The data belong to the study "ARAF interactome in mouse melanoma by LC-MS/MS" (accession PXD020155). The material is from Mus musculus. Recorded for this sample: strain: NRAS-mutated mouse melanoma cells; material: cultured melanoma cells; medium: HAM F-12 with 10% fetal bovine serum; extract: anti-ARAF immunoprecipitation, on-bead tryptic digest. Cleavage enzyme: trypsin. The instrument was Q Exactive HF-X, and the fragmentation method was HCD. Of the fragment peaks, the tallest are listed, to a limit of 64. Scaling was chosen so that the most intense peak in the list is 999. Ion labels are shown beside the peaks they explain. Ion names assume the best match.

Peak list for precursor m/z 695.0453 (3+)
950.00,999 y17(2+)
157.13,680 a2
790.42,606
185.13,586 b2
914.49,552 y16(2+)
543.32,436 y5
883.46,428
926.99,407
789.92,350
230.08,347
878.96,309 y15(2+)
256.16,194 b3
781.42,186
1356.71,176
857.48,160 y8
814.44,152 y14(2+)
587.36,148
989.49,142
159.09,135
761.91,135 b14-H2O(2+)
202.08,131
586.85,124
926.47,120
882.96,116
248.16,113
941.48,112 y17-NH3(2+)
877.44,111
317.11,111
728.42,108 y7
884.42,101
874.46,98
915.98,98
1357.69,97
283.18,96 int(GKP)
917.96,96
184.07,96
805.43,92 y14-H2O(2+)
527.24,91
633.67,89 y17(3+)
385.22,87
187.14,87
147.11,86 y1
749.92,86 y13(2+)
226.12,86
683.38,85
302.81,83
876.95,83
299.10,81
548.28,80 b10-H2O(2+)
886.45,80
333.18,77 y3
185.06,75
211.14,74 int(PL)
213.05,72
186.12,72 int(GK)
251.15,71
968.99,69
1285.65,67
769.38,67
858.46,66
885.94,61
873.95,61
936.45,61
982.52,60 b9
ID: ALAAEEIRQMLEGKPLADK (0.99)
Mods: none
Share of listed intensity explained: 48%
Cleavages seen: 11 of 18
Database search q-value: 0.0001
Organism: Mus musculus
Measured neutral mass: 2082.114 Da
Order taken from the database: A1-L2, I7-Q9, M10-L11, G13-K14, P15-L16, A17-D18